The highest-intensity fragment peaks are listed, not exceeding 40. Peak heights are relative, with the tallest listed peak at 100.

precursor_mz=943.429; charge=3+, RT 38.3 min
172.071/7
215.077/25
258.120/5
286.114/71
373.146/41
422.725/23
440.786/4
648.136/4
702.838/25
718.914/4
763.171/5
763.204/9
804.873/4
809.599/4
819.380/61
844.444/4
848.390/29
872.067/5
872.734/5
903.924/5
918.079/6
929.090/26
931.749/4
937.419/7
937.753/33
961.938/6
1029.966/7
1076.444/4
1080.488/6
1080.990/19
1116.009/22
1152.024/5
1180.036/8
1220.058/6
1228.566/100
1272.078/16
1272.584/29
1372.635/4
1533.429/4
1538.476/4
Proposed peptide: [+43.0058]-GNASPGAATHDSLSDYGPQDSRPTPMR (confidence 0.90)
Elemental formula: C115H178N38O44S
Calculated monoisotopic mass: 2827.2580 Da
From protein: Transcription factor 20 (TCF20, Q9UGU0)
Position in protein: 963-989
Measured neutral mass: 2827.265 Da
Assignments:
215.077 b2
258.120 a3
286.114 b3
373.146 b4
422.725 y7++
702.838 y12++
844.444 y7
848.390 y24+++
872.067 y25+++
903.924 y16++
937.419 precursor-H2O+++
937.753 precursor-NH3+++
1029.966 y18++
1080.488 y19++
1116.009 y20++
1180.036 y22++
1220.058 y23-NH3++
1228.566 y23++
1272.078 y24++
1272.584 y24++ iso1

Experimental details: The sample analysed here came from Homo sapiens. The sample: strain: U2OS; material: cells; extract: SUMO-modified peptides enriched; method: Q Exactive HF, fractionated; fraction: fraction 3. The protease used was trypsin. Fragmentation technique: HCD.